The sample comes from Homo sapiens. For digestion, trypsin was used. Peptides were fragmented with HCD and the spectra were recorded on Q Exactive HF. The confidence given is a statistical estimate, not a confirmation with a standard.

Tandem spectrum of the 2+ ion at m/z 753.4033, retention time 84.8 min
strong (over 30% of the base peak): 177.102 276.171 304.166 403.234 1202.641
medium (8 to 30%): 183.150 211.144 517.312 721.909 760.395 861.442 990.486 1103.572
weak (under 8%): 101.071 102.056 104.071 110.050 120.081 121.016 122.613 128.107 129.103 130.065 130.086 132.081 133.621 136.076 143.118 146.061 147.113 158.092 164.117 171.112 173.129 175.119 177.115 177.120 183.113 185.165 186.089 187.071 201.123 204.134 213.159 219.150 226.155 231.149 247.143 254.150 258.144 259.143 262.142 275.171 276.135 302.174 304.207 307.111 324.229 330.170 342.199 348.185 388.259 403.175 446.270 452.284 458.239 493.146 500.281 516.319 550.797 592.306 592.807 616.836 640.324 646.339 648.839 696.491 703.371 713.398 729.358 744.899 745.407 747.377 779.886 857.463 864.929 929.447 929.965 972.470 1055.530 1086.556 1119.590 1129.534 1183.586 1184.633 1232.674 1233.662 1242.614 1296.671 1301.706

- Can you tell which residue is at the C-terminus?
  Arginine, symbol R.

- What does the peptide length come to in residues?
  Length: 14 residues.

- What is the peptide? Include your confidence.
  - (cam)-FVVLETGGEAGITR (prob. 90%)

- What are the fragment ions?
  {"102.06": "E immonium", "120.08": "F immonium", "143.12": "internal GI-28", "158.09": "y1-17", "171.11": "internal GI", "175.12": "y1", "177.10": "a1", "185.17": "internal VL-28", "187.07": "internal GE", "213.16": "internal VL", "259.14": "y2-17", "276.17": "y2", "304.17": "b2", "403.23": "b3", "446.27": "y4", "500.28": "y5-17", "516.32": "b4", "517.31": "y5", "703.37": "y7", "760.40": "y8", "861.44": "y9", "972.47": "y10-18", "990.49": "y10", "1103.57": "y11", "1184.63": "y12-18", "1202.64": "y12", "1301.71": "y13"}

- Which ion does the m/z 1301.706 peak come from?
  The ion at m/z 1301.706 is y13, corresponding to the last 13 residues (VVLETGGEAGITR), charge 1+.

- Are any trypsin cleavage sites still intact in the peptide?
  No, none.

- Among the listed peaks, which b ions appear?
  b2, b3 and b4.